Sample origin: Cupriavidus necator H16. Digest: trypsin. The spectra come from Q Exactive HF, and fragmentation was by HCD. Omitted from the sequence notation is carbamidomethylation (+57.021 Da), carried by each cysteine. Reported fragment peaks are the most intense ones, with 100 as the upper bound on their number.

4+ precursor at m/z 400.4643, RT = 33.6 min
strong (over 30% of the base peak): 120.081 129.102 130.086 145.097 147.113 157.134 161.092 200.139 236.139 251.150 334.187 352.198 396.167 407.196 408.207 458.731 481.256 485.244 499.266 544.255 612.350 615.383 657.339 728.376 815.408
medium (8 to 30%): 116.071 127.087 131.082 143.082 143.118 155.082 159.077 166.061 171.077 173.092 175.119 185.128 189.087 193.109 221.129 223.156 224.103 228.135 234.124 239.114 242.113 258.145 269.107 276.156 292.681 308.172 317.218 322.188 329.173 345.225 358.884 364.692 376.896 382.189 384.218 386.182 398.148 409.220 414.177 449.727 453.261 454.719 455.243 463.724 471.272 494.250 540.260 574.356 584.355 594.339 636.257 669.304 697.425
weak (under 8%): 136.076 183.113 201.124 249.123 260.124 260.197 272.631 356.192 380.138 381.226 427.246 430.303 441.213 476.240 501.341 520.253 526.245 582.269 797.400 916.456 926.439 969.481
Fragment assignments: 147.113: y1; 276.156: y2; 407.196: y3; 544.255: y4; 272.631: y4++; 657.339: y5; 329.173: y5++; 728.376: y6; 364.692: y6++; 815.408: y7; 408.207: y7++; 916.456: y8; 458.731: y8++; 494.250: y9++; 251.150: b2; 352.198: b3; 499.266: b4; 612.350: b5; 129.102: y1-H2O; 130.086: y1-NH3; 258.145: y2-H2O; 526.245: y4-H2O; 797.400: y7-H2O; 449.727: y8-H2O++; 969.481: y9-H2O; 485.244: y9-H2O++; 334.187: b3-H2O; 481.256: b4-H2O; 594.339: b5-H2O; 223.156: a2; 471.272: a4; 584.355: a5; 131.082: int(SA-CO); 145.097: int(AT-CO); 155.082: int(AT-H2O); 157.134: int(IA-CO); 159.077: int(SA); 161.092: int(TS-CO); 171.077: int(TS-H2O); 173.092: int(AT); 185.128: int(IA); 189.087: int(TS); 221.129: int(TF-CO); 239.114: int(HT); 242.113: int(ATS-H2O); 249.123: int(TF); 260.124: int(ATS); 269.107: int(HM); 322.188: int(ALH); 380.138: int(HME-H2O); 382.189: int(LHM); 386.182: int(HTF); 398.148: int(HME); 409.220: int(SALH); 120.081: Imm-F
Possible sequences:
* IHTFIATSALHMEK	99%
Mods: none | Molecular formula: C72H115N19O20S | Monoisotopic mass: 1597.8286 Da | Cleavages seen: 12 of 13 | Organism: Cupriavidus necator | Precursor neutral mass: 1597.828 Da | Order not shown by the fragments: I1-H2